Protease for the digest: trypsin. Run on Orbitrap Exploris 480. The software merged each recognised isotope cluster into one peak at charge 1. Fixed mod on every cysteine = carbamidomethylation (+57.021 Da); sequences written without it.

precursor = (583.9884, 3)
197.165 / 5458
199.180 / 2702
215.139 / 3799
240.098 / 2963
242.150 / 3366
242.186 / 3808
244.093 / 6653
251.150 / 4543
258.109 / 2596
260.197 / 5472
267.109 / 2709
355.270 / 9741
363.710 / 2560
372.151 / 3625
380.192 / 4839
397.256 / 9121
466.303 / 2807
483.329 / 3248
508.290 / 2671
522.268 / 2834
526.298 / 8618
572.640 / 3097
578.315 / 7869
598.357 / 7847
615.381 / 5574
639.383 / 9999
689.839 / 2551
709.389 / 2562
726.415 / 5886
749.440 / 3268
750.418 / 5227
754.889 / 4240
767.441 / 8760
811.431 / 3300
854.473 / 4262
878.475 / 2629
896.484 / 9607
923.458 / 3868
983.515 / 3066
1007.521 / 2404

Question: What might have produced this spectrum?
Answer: KLIQDQQEQIQ[Deamidated]HLK, secure

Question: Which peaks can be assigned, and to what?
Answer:
639.383 → y5+
355.270 → b3+
896.484 → y7+
397.256 → y3+
767.441 → y6+
526.298 → y4+
578.315 → p-NH3+++
598.357 → b5+
244.093 → int(QD)
726.415 → b6+
260.197 → y2+
750.418 → y6-NH3+
380.192 → int(IQ[Deamidated]H)
251.150 → int(HL)
854.473 → b7+
754.889 → y12++
242.186 → b2+
372.151 → int(QDQ)
242.150 → int(IQ)
811.431 → y13++
483.329 → b4+
983.515 → b8+
240.098 → int(QE-H2O)
466.303 → b4-NH3+
267.109 → int(Q[Deamidated]H)
508.290 → y4-H2O+
878.475 → y7-H2O+
258.109 → int(QE)
709.389 → b6-NH3+
363.710 → b6++
689.839 → y11-NH3++
1007.521 → y8-NH3+

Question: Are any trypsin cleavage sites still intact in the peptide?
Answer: Number missed: 1, directly after K1.

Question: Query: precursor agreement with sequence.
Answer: A theoretical m/z of 583.9880 puts the error at +0.7 ppm.

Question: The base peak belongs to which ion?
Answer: For m/z 639.383, the assignment is y5+: the last 5 residues (IQHLK), charge 1+.